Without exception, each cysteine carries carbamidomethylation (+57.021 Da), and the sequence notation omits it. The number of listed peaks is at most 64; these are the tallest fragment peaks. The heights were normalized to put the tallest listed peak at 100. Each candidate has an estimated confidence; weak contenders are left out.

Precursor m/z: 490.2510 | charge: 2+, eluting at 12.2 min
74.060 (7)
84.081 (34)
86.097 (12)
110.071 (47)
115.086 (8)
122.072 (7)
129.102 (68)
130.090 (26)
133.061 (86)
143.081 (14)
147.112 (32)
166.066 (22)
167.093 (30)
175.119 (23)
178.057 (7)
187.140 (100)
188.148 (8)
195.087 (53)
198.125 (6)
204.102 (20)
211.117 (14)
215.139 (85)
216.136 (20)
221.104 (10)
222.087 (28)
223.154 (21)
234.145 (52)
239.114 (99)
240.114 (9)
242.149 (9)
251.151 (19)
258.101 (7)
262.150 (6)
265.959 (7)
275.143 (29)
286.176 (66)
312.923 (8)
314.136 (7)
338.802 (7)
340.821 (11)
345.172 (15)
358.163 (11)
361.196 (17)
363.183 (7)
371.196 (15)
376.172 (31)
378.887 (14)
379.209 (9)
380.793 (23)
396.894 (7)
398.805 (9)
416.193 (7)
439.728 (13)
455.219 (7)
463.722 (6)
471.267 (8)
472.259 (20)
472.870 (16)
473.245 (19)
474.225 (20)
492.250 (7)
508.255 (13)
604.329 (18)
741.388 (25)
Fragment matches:
a1: 74.060
K-17 immonium: 84.081
L/I immonium: 86.097
H immonium: 110.071
y1-18: 129.102
y1: 147.112
a2: 211.117
y2-18: 216.136
b2-18: 221.104
y2: 234.145
b2: 239.114
y3-18: 345.172
b3-18: 358.163
y3: 363.183
y6^2: 371.196
b3: 376.172
internal-HIQ: 379.209
y7^2: 439.728
y4-17: 474.225
internal-HIQE: 508.255
y5: 604.329
y6: 741.388
Best match: THHIQESK, probability 99%
Modifications: none; Molecular formula: C41H66N14O14; Precursor error: -0.9 ppm; Share of listed intensity explained: 39%; Cleavages seen: 6 of 7; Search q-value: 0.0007; Source protein: Acyltransferase 3 domain-containing protein (SP_2057, A0A0H2URY7); Position in protein: 288-295; Protein's organism: Streptococcus pneumoniae; Order taken from the database: I4-Q5

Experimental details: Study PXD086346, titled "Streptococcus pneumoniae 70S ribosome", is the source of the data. Sample organism: Streptococcus pneumoniae TIGR4. Sample conditions: strain: TIGR4; material: purified 70S ribosome; genotype: wild type; extract: in-gel trypsin digest, three gel slices. The protease used was trypsin. Instrument used: Q Exactive HF.